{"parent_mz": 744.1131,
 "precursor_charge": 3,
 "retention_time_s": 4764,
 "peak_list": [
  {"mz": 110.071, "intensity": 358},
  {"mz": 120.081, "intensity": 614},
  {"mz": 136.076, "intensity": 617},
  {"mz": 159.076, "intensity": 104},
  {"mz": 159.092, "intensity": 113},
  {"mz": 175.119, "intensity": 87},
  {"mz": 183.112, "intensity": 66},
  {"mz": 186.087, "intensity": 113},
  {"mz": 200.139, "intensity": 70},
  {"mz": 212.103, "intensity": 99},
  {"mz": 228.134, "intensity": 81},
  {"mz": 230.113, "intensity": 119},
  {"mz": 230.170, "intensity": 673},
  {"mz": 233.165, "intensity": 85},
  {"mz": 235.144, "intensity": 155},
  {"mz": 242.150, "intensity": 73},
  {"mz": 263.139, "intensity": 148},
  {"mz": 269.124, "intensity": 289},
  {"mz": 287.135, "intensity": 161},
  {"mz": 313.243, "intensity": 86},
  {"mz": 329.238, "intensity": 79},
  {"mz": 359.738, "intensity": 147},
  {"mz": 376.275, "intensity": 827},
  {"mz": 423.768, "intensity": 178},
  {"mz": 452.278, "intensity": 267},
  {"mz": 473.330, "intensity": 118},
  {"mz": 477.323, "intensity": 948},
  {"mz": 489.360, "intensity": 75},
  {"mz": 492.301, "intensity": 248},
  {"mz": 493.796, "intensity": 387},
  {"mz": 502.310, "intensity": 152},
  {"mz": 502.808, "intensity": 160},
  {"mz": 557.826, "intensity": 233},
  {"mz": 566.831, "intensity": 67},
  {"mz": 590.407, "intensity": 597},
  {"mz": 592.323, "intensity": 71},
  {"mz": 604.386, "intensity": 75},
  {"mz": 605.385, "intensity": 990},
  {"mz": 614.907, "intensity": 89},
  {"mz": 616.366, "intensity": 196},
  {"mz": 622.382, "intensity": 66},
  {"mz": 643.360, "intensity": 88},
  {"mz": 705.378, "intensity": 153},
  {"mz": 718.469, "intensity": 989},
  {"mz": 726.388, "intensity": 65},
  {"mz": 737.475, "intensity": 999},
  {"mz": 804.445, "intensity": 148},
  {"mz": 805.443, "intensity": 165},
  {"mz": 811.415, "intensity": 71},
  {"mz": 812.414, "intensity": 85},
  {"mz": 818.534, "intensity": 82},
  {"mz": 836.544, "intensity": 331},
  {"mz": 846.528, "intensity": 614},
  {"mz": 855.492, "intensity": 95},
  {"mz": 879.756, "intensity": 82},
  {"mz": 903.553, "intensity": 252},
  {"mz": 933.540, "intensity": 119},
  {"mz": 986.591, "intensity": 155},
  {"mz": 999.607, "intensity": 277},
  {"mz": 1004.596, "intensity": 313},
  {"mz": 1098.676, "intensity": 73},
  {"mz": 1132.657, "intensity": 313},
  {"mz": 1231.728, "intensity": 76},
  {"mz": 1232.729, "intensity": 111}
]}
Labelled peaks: F immonium = 120.081, Y immonium = 136.076, internal GT = 159.076, internal QG = 186.087, internal QV-CO = 200.139, internal TQ-H2O = 212.103, internal QV = 228.134, internal TQ = 230.113, whole tag = 230.170, internal VY-CO = 235.144, internal IQ = 242.150, internal VY = 263.139, internal QGT-H2O = 269.124, internal QGT = 287.135, b1 = 329.238, y1 = 376.275, y2 = 477.323, b2 = 492.301, y3 = 590.407, b3 = 605.385, b4 = 718.469, y4 = 737.475, y5-H2O = 818.534, y5 = 836.544, b5 = 846.528, b6 = 903.553, b7-H2O = 986.591, y6 = 999.607, b7 = 1004.596, y7 = 1098.676, b8 = 1132.657, b9 = 1231.728, b9 iso1 = 1232.729
Leading candidate: (tmt)-VYLIQGTQVYVFLTK(tmt) (confidence 99%)
Modifications: a TMT 6/10/11-plex tag on the N-terminus and a TMT 6/10/11-plex tag on K15 | Theoretical neutral mass: 2229.3179 Da | Explained intensity: 74% | Cleavages seen: 14 of 14 | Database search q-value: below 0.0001 | Protein: Hemopexin (Hpx, Q91X72) | Organism: Mus musculus | Order not shown by the fragments: none

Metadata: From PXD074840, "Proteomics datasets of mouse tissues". Species of origin: Mus musculus. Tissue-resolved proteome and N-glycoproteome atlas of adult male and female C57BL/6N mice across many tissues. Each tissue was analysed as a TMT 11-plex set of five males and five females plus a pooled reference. Digested with trypsin. The spectra come from Orbitrap Exploris 240, and fragmentation was by HCD.